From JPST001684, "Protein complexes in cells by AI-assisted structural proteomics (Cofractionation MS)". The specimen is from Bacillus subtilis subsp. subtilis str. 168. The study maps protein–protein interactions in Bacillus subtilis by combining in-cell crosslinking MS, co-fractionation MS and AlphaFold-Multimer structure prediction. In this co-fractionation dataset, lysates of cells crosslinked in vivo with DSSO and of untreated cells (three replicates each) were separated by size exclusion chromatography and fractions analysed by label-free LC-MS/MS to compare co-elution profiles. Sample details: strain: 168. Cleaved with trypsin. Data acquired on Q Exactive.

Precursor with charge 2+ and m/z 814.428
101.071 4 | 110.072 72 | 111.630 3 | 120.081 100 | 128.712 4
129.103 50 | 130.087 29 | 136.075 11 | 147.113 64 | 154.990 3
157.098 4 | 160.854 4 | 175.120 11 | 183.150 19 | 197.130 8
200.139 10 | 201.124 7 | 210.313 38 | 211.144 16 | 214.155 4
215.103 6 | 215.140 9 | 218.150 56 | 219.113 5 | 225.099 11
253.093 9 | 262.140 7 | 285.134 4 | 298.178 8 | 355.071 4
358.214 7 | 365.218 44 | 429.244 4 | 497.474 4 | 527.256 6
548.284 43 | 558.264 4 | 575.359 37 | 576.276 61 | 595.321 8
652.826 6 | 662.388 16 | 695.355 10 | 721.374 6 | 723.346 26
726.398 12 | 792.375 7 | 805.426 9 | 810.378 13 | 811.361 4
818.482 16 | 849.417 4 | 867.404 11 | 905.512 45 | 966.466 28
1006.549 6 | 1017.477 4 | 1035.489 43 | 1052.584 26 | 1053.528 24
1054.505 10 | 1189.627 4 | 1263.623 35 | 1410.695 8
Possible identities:
  (pyro)-QIVDHFSGVSPLFAK | secure
Modifications: cyclisation to pyroglutamate on the N-terminus
Elemental formula: C77H114N18O21
Matched intensity: 85%
Bond coverage: 11 of 14
Protein's organism: Bacillus subtilis
Neutral mass: 1626.841 Da
Residues whose order the peaks leave open: Q1-V3, P11-L12
Fragment ions: immonium Q at 101.071, immonium H at 110.072, immonium F at 120.081, y1-H2O at 129.103, y1-NH3 at 130.087, y1 at 147.113, int(GV) at 157.098, int(PL-CO) at 183.150, a2 at 197.130, y2-H2O at 200.139, y2-NH3 at 201.124, int(PL) at 211.144, int(VD) at 215.103, y2 at 218.150, int(FA) at 219.113, int(DH-CO) at 225.099, int(DH) at 253.093, int(HF) at 285.134, int(SPL) at 298.178, int(PLF) at 358.214, y3 at 365.218, b10^2+ at 527.256, a5 at 548.284, b5-H2O at 558.264, y5 at 575.359, b5 at 576.276, y11^2+ at 595.321, y12^2+ at 652.826, y6 at 662.388, a6 at 695.355, b6 at 723.346, b7-H2O at 792.375, p-H2O^2+ at 805.426, b7 at 810.378, y8 at 818.482, b8 at 867.404, y9 at 905.512, b9 at 966.466, b10-H2O at 1035.489, y10 at 1052.584, y11 at 1189.627, b12 at 1263.623, b13 at 1410.695